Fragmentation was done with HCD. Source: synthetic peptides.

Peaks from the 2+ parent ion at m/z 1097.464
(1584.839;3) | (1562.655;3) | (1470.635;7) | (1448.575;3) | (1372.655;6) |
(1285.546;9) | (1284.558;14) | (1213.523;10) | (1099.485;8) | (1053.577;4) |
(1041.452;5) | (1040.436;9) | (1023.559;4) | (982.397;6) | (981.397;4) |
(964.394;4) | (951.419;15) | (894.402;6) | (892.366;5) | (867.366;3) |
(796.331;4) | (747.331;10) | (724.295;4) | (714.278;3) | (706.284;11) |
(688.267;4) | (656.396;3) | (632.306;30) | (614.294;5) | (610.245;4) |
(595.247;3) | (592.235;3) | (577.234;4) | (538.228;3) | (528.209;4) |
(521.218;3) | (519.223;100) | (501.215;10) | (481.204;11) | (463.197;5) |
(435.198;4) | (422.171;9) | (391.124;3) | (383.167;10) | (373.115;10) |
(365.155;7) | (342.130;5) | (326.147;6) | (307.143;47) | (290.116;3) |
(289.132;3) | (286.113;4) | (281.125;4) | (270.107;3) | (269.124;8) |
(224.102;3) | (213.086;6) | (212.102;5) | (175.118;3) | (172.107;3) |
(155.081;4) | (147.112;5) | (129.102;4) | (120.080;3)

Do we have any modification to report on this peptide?
Reportable modification: yes; carbamidomethylation on C20.

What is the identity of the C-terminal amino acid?
Lysine, i.e. K.

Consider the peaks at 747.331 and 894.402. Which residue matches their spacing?
The two peaks differ by 147.071; this matches phenylalanine (F), residue mass 147.068.

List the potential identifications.
GGPGGGPDEWADFGFDLPDC(cam)K
Confidence: confident

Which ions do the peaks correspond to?
| m/z | ion |
|---|---|
| 519.223 | y4 |
| 307.143 | y2 |
| 632.306 | y5 |
| 951.419 | y8 |
| 1284.558 | y11 |
| 481.204 | int. PGGGPD |
| 706.284 | b9-H2O |
| 747.331 | y6 |
| 1213.523 | y10 |
| 501.215 | y4-H2O |
| 373.115 | int. PDC(cam) |
| 383.167 | b6 |
| 422.171 | y3 |
| 1040.436 | y19^2+ |
| 269.124 | b4 |
| 1470.635 | y12 |
| 365.155 | b6-H2O |
| 213.086 | int. PD |
| 326.147 | b5 |
| 894.402 | y7 |
| 212.102 | b3 |
| 147.112 | y1 |
| 892.366 | b10-H2O |
| 614.294 | y5-H2O |
| 342.130 | int. PDE |
| 129.102 | y1-H2O |
| 577.234 | b8-H2O |
| 155.081 | int. GP |
| 981.397 | b11 |
| 724.295 | b9 |
| 528.209 | int. PDEW |
| 290.116 | y2-NH3 |
| 289.132 | y2-H2O |
| 270.107 | int. GPD |
| 120.080 | imm F |
| 595.247 | b8 |

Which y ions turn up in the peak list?
y1, y2, y3, y4, y5, y6, y7, y8, y10, y11, y12 and y19.

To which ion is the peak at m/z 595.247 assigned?
At m/z 595.247: b8, corresponding to the first 8 residues (GGPGGGPD), charge 1+.